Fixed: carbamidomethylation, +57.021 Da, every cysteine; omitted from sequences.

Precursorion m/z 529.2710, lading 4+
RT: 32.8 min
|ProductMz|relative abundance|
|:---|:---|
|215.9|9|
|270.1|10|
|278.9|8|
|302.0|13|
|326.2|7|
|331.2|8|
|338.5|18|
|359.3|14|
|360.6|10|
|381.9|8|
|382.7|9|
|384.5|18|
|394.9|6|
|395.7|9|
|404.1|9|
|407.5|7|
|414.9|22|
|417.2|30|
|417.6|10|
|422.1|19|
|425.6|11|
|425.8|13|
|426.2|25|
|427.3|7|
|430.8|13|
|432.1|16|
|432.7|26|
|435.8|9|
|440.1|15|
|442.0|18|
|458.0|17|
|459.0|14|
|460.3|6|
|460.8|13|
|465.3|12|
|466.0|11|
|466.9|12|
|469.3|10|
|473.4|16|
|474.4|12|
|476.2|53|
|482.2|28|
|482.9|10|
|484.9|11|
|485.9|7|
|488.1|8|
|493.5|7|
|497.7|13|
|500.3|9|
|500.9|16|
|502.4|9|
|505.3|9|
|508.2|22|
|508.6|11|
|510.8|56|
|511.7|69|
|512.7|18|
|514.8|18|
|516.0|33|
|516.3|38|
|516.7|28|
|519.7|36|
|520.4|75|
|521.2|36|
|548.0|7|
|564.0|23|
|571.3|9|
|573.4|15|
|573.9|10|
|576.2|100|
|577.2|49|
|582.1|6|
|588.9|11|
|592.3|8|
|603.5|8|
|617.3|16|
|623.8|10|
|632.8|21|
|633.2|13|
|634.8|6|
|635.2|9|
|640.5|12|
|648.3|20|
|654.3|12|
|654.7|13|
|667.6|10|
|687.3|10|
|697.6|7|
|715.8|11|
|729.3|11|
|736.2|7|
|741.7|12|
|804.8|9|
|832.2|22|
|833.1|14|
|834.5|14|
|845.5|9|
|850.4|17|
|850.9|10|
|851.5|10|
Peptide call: EAKGFTSEITVTSN[+0.9840]GKSASAK (confidence 0.50)
Observed mass: 2113.055 Da
Peak assignments:
  425.8 b(8)²⁺ or y(9)²⁺
  476.2 y(10)²⁺
  576.2 y(12)²⁺
  648.3 y(7)
  697.6 y(14)²⁺
  850.4 y(9) or b(8)

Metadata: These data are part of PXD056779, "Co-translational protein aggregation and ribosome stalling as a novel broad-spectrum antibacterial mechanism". Source species: Escherichia coli. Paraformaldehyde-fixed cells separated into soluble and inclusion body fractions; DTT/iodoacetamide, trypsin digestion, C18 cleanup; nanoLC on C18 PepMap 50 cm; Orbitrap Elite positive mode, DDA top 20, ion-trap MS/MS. Sample details: material: cells. Digestion: trypsin. Spectra from LTQ Orbitrap Elite. Fragment m/z values are accurate only to about 0.5.